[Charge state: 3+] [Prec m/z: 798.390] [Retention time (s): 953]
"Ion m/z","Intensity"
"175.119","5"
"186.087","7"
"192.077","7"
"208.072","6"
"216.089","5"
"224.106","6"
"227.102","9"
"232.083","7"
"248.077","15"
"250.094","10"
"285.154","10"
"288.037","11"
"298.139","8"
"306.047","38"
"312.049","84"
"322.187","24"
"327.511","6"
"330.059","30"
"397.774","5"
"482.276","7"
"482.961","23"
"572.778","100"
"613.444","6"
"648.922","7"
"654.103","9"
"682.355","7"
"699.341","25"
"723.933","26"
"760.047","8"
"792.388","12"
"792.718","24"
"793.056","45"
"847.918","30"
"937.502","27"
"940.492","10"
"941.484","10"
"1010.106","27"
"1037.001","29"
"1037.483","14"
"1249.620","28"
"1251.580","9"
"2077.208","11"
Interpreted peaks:
- 175.12: y1 +R
- 322.19: y2 +F
- 572.78: y9++
- 847.92: y15++
- 699.34: b6
- 940.49: b9 +GAL
- 1249.62: b12 +PPD
- 792.39: parent-H2O+++
- 792.72: parent-NH3+++
- 793.06: parent-NH3+++ isotope
Ranking:
  RVAEQDGALPPDHAEAEREFR (0.90)
Modified residues: none
Monoisotopic mass: 2392.1520 Da
Bonds covered: 5 of 20
Protein: DUF2336 domain-containing protein (CCNA_02720, A0A0H3CBC6)
Position in protein: 224-244

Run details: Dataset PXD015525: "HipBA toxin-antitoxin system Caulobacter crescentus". In terms of species, the sample is from Caulobacter vibrioides NA1000. Conditions of this sample: strain: NA1000; material: cells; genotype: wild type; time: exponential phase; medium: PYE; extract: SCX fraction, IMAC phosphopeptide enrichment. Protein cleavage by trypsin. Tandem mass spectra were obtained on Q Exactive by means of HCD fragmentation.